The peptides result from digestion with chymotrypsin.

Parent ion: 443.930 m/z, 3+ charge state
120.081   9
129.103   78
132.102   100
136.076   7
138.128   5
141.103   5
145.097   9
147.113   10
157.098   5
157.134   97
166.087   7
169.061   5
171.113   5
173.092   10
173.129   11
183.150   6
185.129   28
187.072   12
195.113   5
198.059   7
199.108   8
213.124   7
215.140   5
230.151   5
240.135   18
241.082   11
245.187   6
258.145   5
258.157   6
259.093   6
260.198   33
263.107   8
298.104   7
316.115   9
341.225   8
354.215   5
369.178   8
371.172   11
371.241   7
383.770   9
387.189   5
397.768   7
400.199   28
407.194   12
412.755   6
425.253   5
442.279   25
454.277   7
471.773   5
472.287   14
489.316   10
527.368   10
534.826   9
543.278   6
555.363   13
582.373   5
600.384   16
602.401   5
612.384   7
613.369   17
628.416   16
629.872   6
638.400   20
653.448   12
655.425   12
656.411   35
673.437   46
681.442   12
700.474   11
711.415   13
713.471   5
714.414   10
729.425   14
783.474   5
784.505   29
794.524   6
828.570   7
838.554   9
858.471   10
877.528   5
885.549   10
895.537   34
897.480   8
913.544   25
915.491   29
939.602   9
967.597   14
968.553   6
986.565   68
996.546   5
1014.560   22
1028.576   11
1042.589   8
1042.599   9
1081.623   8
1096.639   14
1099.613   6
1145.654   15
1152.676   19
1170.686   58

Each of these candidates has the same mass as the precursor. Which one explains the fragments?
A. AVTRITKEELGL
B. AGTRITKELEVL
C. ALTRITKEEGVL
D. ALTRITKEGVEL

ALTRITKEEGVL, candidate C. Matched b and y ions: 4 for A, 3 for B, 11 for C and 9 for D.

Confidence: 99%
Identified fragments:
  132.10 y1
  157.13 a2
  185.13 b2
  298.10 int(EEG-H2O)
  316.12 int(EEG)
  369.18 int(KEE-H2O)
  371.24 int(LTR)
  387.19 int(KEE)
  425.25 b4-NH3
  442.28 b4
  472.29 int(TRIT)
  527.37 a5
  555.36 b5
  628.42 a6
  629.87 y11++
  638.40 b6-H2O
  656.41 b6
  784.51 b7
  885.55 a8
  895.54 b8-H2O
  913.54 b8
  1042.59 b9
  1099.61 b10
  1145.65 y10